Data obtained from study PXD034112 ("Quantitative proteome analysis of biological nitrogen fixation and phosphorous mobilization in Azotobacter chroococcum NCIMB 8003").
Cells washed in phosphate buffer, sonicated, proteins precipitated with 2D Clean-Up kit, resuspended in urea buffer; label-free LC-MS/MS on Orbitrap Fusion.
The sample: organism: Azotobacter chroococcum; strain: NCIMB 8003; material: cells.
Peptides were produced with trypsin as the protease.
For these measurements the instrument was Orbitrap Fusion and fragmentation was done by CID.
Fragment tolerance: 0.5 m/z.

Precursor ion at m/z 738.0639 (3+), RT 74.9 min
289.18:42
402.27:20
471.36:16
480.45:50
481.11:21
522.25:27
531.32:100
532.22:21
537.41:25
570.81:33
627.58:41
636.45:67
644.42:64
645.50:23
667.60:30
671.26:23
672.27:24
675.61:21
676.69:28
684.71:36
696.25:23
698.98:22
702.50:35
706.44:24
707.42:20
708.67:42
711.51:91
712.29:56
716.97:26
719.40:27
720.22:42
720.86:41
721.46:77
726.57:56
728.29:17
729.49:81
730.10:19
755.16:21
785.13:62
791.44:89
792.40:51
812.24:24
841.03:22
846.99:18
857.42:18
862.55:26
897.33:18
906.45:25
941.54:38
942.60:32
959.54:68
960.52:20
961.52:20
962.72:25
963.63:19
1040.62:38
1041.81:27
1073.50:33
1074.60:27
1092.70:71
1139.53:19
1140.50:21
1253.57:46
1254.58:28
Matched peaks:
| m/z | ion |
|---|---|
| 289.18 | y3+ +GGR |
| 402.27 | y4+ +L |
| 531.32 | y5+ +E |
| 644.42 | y6+ +I |
| 791.44 | y7+ +F |
| 862.55 | y8+ +A |
| 959.54 | y9+ +P |
| 480.45 | y9++ |
| 1073.50 | y10+ +N |
| 537.41 | y10++ |
| 636.45 | y12++ +VV |
| 729.49 | y14++ +GE |
| 941.54 | b9+ |
| 1040.62 | b10+ +V |
| 1139.53 | b11+ +V |
| 1253.57 | b12+ +N |
| 627.58 | b12++ |
| 711.51 | b14++ +PA |
| 785.13 | b15++ +F |
| 906.45 | b17++ +IE |
| 962.72 | b18++ +L |
| 702.50 | b14-H2O++ |
| 532.22 | y5+ isotope |
| 645.50 | y6+ isotope |
| 792.40 | y7+ isotope |
| 960.52 | y9+ isotope |
| 1041.81 | b10+ isotope |
| 1074.60 | y10+ isotope |
| 1254.58 | b12+ isotope |
Rank 1: LGWDSPVGEVVNPAFIELGGR
Assignment confidence: secure
Alternative assignments: none
Modified residues: none
Molecular formula: C101H154N26O30
Monoisotopic mass: 2211.1324 Da
Precursor error: +16.9 ppm
Matched intensity: 55%
Bond coverage: 11 of 20
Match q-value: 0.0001